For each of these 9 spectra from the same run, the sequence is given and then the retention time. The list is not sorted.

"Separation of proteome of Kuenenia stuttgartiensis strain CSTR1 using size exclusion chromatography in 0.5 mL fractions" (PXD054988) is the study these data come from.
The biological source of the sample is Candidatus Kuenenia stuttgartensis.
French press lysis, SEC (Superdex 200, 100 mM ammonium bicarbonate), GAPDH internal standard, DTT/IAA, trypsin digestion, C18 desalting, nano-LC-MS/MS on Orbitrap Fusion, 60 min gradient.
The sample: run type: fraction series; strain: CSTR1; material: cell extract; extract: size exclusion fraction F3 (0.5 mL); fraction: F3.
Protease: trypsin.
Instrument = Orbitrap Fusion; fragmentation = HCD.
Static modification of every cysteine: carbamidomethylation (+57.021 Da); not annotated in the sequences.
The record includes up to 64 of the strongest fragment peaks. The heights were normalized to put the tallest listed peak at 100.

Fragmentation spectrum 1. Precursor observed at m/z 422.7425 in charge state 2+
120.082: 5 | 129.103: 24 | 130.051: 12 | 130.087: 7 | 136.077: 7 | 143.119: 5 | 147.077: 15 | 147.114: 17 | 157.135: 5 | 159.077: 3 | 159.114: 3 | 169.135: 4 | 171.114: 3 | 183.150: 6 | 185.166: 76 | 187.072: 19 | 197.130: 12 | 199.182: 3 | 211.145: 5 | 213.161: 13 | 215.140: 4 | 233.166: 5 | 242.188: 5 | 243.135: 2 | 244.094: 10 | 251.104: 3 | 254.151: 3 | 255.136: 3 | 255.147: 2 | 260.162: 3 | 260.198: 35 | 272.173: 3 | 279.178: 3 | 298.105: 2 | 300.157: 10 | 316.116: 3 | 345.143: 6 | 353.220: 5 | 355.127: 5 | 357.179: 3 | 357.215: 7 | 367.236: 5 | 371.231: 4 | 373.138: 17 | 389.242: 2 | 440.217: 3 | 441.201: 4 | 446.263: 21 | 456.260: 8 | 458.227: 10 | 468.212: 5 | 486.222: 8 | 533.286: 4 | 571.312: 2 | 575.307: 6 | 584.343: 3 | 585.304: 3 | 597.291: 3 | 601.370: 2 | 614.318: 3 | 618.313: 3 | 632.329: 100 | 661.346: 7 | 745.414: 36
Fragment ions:
147.114: y1
260.198: y2
389.242: y3
446.263: y4
575.307: y5
632.329: y6
745.414: y7
213.161: b2
129.103: y1-H2O
130.087: y1-NH3
371.231: y3-H2O
614.318: y6-H2O
185.166: a2
242.188: a3
143.119: int LG-CO
159.077: int GE-CO
171.114: int LG
187.072: int GE
215.140: int EL-CO
243.135: int EL
244.094: int GEG
298.105: int EGE-H2O
300.157: int LGE
316.116: int EGE
357.179: int LGEG
373.138: int GEGE
Shortlist:
1) VLGEGELK | 99%
tR = 17.8 min

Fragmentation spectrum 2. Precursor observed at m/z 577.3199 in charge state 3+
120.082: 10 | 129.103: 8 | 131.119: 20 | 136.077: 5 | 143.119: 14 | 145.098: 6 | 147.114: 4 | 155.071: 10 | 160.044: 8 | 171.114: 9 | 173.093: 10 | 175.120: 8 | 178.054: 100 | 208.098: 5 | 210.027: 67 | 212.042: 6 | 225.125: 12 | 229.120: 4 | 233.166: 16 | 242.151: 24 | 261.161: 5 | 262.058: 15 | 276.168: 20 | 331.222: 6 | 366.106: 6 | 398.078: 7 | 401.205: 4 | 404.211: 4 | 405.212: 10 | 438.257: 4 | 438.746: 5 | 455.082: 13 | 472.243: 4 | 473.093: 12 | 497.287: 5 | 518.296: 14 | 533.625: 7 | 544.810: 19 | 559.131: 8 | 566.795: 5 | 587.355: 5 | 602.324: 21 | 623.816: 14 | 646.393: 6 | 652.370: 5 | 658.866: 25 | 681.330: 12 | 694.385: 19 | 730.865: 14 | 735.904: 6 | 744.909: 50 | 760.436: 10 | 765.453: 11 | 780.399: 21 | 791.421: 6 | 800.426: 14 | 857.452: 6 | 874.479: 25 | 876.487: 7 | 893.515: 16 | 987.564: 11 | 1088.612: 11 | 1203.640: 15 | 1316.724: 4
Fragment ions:
175.120: y1
276.168: y2
405.212: y3
518.296: y4
646.393: y5
760.436: y6
874.479: y7
987.564: y8
1088.612: y9
544.810: y9++
1203.640: y10
602.324: y10++
1316.724: y11
658.866: y11++
694.385: y12++
744.909: y13++
242.151: b2
857.452: y7-NH3
735.904: y13-H2O++
800.426: y14-NH3++
225.125: b2-NH3
401.205: int TALD
Shortlist:
1) LQTALDTLNNKIETR | 99%
tR = 22.2 min

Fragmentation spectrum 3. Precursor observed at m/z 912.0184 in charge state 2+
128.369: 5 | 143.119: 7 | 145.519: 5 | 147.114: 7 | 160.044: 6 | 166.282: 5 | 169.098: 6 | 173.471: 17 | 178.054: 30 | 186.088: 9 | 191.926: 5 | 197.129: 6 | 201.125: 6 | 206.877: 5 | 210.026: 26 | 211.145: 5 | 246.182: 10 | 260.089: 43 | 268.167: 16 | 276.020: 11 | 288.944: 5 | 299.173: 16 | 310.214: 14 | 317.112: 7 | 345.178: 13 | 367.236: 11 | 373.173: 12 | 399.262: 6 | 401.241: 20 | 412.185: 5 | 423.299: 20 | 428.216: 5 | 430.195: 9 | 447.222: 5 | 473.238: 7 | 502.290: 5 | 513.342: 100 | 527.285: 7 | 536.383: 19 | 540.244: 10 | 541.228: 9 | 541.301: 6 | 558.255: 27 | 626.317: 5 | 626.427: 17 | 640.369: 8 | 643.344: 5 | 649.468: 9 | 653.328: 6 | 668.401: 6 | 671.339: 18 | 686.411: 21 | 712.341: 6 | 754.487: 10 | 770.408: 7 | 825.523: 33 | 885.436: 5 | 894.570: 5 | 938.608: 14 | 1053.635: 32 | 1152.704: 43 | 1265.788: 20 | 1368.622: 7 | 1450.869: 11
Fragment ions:
147.114: y1
246.182: y2
513.342: y5
626.427: y6
754.487: y7
825.523: y8
938.608: y9
1053.635: y10
1152.704: y11
1265.788: y12
1450.869: y14
260.089: b3
373.173: b4
430.195: b5
558.255: b6
671.339: b7
770.408: b8
885.436: b9
399.262: y4-NH3
412.185: b5-H2O
540.244: b6-H2O
541.228: b6-NH3
653.328: b7-H2O
345.178: a4
643.344: a7
169.098: int PA
186.088: int GQ
211.145: int IP
268.167: int PAV
299.173: int IGQ
367.236: int PAVV
428.216: int DIAQ
Shortlist:
1) SGDIGQIVDIAQIPAVVK | 99%
tR = 31.6 min

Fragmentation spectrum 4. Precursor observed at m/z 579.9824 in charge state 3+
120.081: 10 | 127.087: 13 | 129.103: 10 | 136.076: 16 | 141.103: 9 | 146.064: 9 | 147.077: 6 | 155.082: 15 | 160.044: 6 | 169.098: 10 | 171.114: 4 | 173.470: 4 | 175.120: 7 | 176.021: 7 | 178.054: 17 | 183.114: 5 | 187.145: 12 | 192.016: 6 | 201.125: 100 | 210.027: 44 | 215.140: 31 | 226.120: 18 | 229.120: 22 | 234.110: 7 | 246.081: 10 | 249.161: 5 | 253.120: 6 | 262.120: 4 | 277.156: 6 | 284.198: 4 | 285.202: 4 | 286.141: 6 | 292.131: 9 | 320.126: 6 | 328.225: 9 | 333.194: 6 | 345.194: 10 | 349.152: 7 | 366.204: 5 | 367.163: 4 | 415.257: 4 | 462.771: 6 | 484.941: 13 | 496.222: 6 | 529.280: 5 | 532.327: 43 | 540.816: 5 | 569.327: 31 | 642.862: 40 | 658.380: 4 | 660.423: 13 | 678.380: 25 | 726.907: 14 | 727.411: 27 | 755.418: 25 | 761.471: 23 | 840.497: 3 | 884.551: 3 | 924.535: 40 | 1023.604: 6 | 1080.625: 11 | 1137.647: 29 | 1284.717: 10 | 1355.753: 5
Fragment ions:
175.120: y1
532.327: y4
660.423: y5
761.471: y6
924.535: y7
462.771: y7++
1023.604: y8
1080.625: y9
540.816: y9++
1137.647: y10
569.327: y10++
1284.717: y11
642.862: y11++
1355.753: y12
678.380: y12++
726.907: y13++
484.941: y13+++
755.418: y14++
229.120: b2
286.141: b3
201.125: a2
127.087: int GP-CO
141.103: int PA-CO
155.082: int GP
169.098: int PA
171.114: int LG
226.120: int GPA
262.120: int FGG
529.280: int PAFGGV
120.081: imm. F
136.076: imm. Y
Shortlist:
1) DLGPAFGGVYTKPFLR | 99%
tR = 29.2 min

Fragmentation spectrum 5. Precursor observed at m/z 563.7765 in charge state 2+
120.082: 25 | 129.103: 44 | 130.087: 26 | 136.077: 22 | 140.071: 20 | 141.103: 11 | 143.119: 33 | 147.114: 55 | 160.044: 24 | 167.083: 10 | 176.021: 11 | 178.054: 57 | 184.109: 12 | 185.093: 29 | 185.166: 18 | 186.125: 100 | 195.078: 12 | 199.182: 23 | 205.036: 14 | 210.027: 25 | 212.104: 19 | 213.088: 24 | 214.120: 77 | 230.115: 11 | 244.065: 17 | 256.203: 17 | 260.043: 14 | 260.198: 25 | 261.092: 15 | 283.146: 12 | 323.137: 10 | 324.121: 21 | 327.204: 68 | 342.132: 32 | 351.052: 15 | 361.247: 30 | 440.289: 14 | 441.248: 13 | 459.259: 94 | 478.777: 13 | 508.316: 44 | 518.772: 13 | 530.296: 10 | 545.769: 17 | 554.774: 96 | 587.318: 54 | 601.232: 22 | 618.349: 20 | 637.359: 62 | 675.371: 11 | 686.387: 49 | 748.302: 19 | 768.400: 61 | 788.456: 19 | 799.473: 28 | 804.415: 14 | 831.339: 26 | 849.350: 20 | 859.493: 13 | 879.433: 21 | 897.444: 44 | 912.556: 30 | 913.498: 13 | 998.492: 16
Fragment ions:
147.114: y1
260.198: y2
361.247: y3
508.316: y4
637.359: y5
768.400: y6
897.444: y7
998.492: y8
230.115: b2
129.103: y1-H2O
130.087: y1-NH3
879.433: y7-H2O
212.104: b2-H2O
213.088: b2-NH3
342.132: b3-NH3
601.232: b5-H2O
748.302: b6-H2O
849.350: b7-H2O
554.774: precursor-H2O++
120.082: imm. F
Shortlist:
1) QTEMEFTIK | 99%
tR = 22.2 min

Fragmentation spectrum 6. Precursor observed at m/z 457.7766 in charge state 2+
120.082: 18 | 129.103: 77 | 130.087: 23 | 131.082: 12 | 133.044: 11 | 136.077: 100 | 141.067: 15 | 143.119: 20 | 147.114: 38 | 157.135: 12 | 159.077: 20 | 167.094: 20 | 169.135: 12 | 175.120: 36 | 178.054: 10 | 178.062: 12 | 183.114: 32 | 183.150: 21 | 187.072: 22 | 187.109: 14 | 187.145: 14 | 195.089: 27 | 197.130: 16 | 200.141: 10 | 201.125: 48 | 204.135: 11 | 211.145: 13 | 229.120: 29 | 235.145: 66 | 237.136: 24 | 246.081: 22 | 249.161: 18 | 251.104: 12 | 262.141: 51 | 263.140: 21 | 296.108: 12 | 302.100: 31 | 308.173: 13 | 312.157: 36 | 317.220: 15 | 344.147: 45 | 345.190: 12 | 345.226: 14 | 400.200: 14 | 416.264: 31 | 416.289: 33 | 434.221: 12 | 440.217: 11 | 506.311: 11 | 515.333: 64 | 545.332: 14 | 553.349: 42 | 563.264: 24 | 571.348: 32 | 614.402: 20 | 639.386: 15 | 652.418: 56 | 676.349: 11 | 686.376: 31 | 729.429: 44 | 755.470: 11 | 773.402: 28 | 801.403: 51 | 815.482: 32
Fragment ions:
147.114: y1
317.220: y3
416.289: y4
553.349: y5
652.418: y6
815.482: y7
263.140: b2
129.103: y1-H2O
130.087: y1-NH3
235.145: a2
400.200: int YVH
136.077: imm. Y
Shortlist:
1) VYVHVGIK | 99%
Another precursor seems to contribute: GHLCKPIEMQR, 3+, precursor 456.90. Ions: y1 175.120, b2 195.089, b3 308.173, y3 434.221, y4 563.264, y5 676.349, y6 773.402
tR = 18.2 min

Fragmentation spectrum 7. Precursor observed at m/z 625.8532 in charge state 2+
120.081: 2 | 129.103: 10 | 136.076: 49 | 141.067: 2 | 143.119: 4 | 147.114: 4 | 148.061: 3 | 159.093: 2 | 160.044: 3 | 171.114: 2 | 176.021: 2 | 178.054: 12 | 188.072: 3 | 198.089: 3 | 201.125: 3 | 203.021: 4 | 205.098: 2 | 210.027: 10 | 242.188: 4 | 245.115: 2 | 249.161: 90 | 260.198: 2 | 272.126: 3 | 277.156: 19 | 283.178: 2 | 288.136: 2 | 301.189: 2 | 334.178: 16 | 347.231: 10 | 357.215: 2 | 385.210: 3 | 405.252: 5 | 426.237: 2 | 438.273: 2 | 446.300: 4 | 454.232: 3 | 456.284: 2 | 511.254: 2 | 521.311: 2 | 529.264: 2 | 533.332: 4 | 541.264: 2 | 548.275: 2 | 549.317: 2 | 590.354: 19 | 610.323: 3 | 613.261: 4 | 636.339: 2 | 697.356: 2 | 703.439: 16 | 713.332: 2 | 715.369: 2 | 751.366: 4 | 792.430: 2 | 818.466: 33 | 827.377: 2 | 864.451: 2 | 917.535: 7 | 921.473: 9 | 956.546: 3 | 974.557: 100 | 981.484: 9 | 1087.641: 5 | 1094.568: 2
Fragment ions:
147.114: y1
260.198: y2
347.231: y3
446.300: y4
533.332: y5
590.354: y6
703.439: y7
818.466: y8
917.535: y9
974.557: y10
1087.641: y11
277.156: b2
334.178: b3
548.275: b5
129.103: y1-H2O
242.188: y2-H2O
956.546: y10-H2O
249.161: a2
143.119: int IG-CO
171.114: int IG
201.125: int SI
272.126: int GVD
357.215: int IGSV
385.210: int IGVD
136.076: imm. Y
Shortlist:
1) YIGVDIGSVSIK | 99%
tR = 26.5 min

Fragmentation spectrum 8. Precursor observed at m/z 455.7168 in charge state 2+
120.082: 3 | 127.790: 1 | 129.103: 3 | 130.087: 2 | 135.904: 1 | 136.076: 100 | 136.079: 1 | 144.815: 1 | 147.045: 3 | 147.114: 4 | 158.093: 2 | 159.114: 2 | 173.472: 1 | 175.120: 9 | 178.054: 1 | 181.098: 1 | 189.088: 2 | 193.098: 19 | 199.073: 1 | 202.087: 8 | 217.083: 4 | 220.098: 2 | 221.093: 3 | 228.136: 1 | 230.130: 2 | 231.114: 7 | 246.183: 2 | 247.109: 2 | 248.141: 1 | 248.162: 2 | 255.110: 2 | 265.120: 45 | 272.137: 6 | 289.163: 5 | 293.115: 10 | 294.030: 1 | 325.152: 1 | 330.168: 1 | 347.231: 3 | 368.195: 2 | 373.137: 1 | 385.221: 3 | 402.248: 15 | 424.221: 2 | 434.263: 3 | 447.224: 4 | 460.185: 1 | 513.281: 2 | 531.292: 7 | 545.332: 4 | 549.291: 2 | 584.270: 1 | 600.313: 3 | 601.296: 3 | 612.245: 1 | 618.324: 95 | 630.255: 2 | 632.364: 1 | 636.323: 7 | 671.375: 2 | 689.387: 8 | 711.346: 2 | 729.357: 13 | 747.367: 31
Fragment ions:
175.120: y1
289.163: y2
402.248: y3
531.292: y4
618.324: y5
747.367: y6
293.115: b2
158.093: y1-NH3
272.137: y2-NH3
385.221: y3-NH3
513.281: y4-H2O
600.313: y5-H2O
601.296: y5-NH3
729.357: y6-H2O
265.120: a2
189.088: int ES-CO
199.073: int ES-H2O
217.083: int ES
228.136: int LN
330.168: int SEL
136.076: imm. Y
Shortlist:
1) YESELNR | 99%
tR = 13.8 min

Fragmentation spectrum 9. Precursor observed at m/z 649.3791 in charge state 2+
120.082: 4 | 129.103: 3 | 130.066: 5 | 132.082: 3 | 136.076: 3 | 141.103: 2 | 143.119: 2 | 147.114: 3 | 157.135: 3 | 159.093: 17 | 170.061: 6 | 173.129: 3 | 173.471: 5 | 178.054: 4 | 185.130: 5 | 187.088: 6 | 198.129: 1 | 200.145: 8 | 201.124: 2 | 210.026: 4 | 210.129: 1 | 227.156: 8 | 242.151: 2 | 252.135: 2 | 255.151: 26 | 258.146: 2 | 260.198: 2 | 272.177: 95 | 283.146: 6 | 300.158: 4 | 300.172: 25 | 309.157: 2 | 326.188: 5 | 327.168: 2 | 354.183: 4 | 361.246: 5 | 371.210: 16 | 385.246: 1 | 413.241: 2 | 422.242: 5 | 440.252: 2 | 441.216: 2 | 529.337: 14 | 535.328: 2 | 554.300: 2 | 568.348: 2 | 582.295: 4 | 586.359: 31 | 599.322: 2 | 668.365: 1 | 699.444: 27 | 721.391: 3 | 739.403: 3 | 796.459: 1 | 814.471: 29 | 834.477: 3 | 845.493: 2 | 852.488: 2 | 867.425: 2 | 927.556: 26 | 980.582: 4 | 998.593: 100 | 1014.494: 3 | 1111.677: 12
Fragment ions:
147.114: y1
260.198: y2
361.246: y3
529.337: y5
586.359: y6
699.444: y7
814.471: y8
927.556: y9
998.593: y10
1111.677: y11
300.172: b2
371.210: b3
599.322: b5
129.103: y1-H2O
568.348: y6-H2O
796.459: y8-H2O
980.582: y10-H2O
272.177: a2
157.135: int IA-CO
185.130: int IA
300.158: int ALD
327.168: int GPAT
413.241: int IALD
159.093: imm. W
Shortlist:
1) WIALDIGPATIK | 99%
tR = 30.1 min